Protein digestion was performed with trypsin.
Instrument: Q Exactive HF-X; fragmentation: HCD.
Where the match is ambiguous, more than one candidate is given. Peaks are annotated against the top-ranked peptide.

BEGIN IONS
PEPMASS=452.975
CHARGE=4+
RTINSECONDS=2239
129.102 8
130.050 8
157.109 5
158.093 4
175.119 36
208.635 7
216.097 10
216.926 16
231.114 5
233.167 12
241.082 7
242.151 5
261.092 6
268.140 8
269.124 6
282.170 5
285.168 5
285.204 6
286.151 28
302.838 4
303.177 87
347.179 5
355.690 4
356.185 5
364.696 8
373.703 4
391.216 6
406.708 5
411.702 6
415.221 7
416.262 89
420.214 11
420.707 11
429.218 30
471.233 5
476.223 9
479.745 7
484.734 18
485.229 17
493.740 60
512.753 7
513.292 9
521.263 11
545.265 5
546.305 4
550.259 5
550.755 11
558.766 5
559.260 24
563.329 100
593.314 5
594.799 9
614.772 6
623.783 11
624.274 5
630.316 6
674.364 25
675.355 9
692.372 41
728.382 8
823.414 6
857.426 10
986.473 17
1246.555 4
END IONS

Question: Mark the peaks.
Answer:
175.119 → y1 +R
303.177 → y2 +Q
416.262 → y3 +I
208.635 → y3++
563.329 → y4 +F
282.170 → y4++
692.372 → y5 +E
823.414 → y6 +M
285.204 → b2 +RK
513.292 → b4 +PM
728.382 → b6 +SQ
364.696 → b6++
857.426 → b7 +E
429.218 → b7++
986.473 → b8 +E
493.740 → b8++
559.260 → b9++ +M
1246.555 → b10 +E
623.783 → b10++
157.109 → y1-H2O
158.093 → y1-NH3
285.168 → y2-H2O
286.151 → y2-NH3
546.305 → y4-NH3
674.364 → y5-H2O
355.690 → b6-H2O++
356.185 → b6-NH3++
420.214 → b7-H2O++
420.707 → b7-NH3++
484.734 → b8-H2O++
485.229 → b8-NH3++
550.259 → b9-H2O++
614.772 → b10-H2O++
216.097 → int(SQ)
242.151 → int(IQ)
261.092 → int(EM)

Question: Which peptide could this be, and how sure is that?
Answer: RKPMSQEEMEFIQR 0.99

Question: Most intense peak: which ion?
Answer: Assignment for m/z 563.329: y4, i.e. the last 4 residues (FIQR), charge 1+.

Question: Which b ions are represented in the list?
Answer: b2, b4, b6, b7, b8, b9 and b10.